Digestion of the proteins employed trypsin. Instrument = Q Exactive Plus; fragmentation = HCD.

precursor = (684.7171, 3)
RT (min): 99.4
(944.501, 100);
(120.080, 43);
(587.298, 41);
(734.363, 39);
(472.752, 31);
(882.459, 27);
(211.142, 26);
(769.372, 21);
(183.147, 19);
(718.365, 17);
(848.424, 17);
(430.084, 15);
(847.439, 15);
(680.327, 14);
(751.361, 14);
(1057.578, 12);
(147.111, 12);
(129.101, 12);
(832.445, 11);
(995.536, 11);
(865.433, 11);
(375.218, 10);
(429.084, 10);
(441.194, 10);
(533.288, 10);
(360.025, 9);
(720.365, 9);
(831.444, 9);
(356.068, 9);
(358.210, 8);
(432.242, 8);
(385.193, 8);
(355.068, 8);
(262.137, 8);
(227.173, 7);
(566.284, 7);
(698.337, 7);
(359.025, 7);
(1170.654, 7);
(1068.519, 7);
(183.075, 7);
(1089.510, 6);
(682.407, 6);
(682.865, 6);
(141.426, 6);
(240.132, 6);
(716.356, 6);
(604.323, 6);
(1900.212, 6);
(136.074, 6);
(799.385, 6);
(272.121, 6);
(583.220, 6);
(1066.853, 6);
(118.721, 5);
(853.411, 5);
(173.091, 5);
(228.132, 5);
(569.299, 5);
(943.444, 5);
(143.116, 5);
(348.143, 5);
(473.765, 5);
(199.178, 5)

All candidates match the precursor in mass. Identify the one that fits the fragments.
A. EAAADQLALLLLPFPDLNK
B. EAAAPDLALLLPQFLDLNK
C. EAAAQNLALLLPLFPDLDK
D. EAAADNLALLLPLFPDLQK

Choice C (EAAAQNLALLLPLFPDLDK).

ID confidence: 99%
Interpreted peaks:
  944.501 y8
  120.080 Imm-F
  587.298 y5
  734.363 y6
  472.752 y8++
  882.459 b9
  211.142 int LP
  769.372 b8
  183.147 int LP-CO
  847.439 y7
  680.327 b7-H2O
  751.361 b8-H2O
  1057.578 y9
  147.111 y1
  129.101 y1-H2O
  995.536 b10
  865.433 b9-NH3
  375.218 y3
  441.194 int PDLD
  358.210 int PLF
  262.137 y2
  227.173 int LL
  698.337 b7
  1170.654 y10
  183.075 b2-H2O
  716.356 y6-H2O
  272.121 b3
  173.091 a2
  228.132 int NL
  199.178 int LL-CO